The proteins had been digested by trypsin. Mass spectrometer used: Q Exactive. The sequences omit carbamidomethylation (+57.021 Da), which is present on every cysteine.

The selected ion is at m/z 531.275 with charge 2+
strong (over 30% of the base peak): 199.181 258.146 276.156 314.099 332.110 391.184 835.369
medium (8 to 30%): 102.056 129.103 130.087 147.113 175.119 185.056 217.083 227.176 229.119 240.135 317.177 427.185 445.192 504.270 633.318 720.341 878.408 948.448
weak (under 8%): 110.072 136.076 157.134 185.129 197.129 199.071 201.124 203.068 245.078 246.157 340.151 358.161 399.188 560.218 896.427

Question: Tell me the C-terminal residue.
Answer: That is lysine (K).

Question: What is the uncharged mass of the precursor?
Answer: Evaluating 2 × (m/z − 1.00728) gives 1060.535 Da.

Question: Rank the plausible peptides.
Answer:
1) IIDSEIDEK, 0.99

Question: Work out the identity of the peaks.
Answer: [(102.06, "imm(E)"), (129.10, "y1-H2O"), (130.09, "y1-NH3"), (147.11, "y1"), (185.06, "internal-DS-H2O"), (199.07, "internal-SE-H2O"), (199.18, "a2"), (201.12, "internal-ID-CO"), (203.07, "internal-DS"), (217.08, "internal-SE"), (227.18, "b2"), (229.12, "internal-ID"), (245.08, "internal-DE"), (258.15, "y2-H2O"), (276.16, "y2"), (314.10, "internal-DSE-H2O"), (332.11, "internal-DSE"), (340.15, "internal-EID-H2O"), (358.16, "internal-EID"), (391.18, "y3"), (445.19, "internal-IDSE"), (504.27, "y4"), (633.32, "y5"), (720.34, "y6"), (835.37, "y7"), (948.45, "y8")]

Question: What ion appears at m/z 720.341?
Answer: The identity of the m/z 720.341 peak is y6: the last 6 residues (SEIDEK), charge 1+.

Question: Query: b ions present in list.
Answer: b2.

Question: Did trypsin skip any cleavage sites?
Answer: Missed sites: 0.

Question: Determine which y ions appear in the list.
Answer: y1, y2, y3, y4, y5, y6, y7 and y8.